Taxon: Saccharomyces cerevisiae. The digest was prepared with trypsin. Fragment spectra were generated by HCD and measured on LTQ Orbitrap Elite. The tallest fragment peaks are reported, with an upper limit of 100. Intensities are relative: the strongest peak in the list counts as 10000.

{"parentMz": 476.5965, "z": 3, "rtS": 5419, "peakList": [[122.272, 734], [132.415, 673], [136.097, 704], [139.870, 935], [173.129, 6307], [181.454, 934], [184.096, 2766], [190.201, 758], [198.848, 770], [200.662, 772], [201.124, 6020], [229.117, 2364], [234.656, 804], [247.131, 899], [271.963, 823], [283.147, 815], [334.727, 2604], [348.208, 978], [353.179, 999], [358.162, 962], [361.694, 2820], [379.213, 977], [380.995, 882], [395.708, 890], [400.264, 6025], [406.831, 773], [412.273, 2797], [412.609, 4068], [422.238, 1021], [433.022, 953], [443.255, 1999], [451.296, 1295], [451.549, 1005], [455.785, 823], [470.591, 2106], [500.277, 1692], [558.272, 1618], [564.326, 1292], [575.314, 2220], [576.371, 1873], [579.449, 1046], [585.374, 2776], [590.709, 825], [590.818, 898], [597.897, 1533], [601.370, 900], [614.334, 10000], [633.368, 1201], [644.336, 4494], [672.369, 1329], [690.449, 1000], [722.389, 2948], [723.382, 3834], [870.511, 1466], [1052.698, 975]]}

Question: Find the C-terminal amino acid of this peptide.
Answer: Lysine, K.

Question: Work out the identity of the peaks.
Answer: 400.264 y3, 644.336 y5, 379.213 y6^2, 870.511 y7, 500.277 y8^2, 614.334 y9^2, 201.124 b2, 558.272 b4, 173.129 a2, 470.591 precursor-H2O^3, 358.162 internal IED

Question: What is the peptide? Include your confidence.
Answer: TVK[Succinyl]ELIEDPRK
Chance of being right: 99%
Runners-up: none